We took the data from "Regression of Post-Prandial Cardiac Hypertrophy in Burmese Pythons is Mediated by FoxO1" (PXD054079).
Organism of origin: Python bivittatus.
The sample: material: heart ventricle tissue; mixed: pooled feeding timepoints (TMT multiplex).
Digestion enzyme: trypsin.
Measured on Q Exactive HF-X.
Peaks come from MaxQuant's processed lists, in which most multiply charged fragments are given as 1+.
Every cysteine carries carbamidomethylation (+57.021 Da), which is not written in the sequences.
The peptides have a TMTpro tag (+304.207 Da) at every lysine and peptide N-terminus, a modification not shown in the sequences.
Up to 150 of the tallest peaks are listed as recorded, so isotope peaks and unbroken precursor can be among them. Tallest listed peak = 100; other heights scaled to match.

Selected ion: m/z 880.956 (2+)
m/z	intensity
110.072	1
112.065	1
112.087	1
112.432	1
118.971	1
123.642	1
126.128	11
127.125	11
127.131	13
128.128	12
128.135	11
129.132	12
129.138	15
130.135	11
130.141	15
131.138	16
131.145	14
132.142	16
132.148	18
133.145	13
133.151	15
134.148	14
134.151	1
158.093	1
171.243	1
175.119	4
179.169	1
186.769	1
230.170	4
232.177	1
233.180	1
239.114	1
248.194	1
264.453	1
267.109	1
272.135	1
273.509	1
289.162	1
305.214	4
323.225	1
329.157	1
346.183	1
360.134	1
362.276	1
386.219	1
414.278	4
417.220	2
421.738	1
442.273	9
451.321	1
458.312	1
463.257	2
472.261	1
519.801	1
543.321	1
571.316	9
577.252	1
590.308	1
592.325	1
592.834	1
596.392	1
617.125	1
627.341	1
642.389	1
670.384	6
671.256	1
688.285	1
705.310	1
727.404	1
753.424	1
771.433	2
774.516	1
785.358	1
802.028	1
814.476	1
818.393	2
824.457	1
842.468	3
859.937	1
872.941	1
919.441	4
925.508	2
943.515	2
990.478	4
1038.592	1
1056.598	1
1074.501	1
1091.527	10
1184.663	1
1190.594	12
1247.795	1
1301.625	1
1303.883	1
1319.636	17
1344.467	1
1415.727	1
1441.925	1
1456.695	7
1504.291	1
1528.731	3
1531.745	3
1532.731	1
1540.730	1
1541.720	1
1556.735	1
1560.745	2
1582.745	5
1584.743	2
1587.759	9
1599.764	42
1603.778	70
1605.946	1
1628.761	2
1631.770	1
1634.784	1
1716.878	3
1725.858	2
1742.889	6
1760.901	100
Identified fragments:
175.119,y1 +R
289.162,y2 +N
346.183,y3 +G
417.220,y4 +A
577.252,y5 +C
705.310,y6 +Q
818.393,y7 +L
919.441,y8 +T
990.478,y9 +A
1091.527,y10 +T
1190.594,y11 +V
1319.636,y12 +E
442.273,b1 +H
571.316,b2 +E
670.384,b3 +V
771.433,b4 +T
842.468,b5 +A
943.515,b6 +T
472.261,b6^2
1056.598,b7 +L
1184.663,b8 +Q
592.834,b8^2
1415.727,b10 +CA
158.093,y1-NH3
272.135,y2-NH3
329.157,y3-NH3
688.285,y6-NH3
1074.501,y10-NH3
1301.625,y12-H2O
753.424,b4-H2O
824.457,b5-H2O
925.508,b6-H2O
463.257,b6-H2O^2
1038.592,b7-H2O
519.801,b7-H2O^2
414.278,a1
543.321,a2
642.389,a3
814.476,a5
1760.901,prec
360.134,internal QCA
110.072,H immonium
112.087,R-NH3 immonium
305.214,whole tag
126.128,reporter
127.125,reporter
127.131,reporter
128.128,reporter
128.135,reporter
129.132,reporter
129.138,reporter
130.135,reporter
130.141,reporter
131.138,reporter
131.145,reporter
132.142,reporter
132.148,reporter
133.145,reporter
133.151,reporter
134.148,reporter
134.151,reporter
First choice: HEVTATLQCAGNR
Confidence: confident
Also possible: none found
Modified residues: only the fixed ones | Formula: C66[13C]7H122N22[15N]2O24S | Matched intensity: 70% | Protein's organism: Python bivittatus | Neutral mass: 1759.897 Da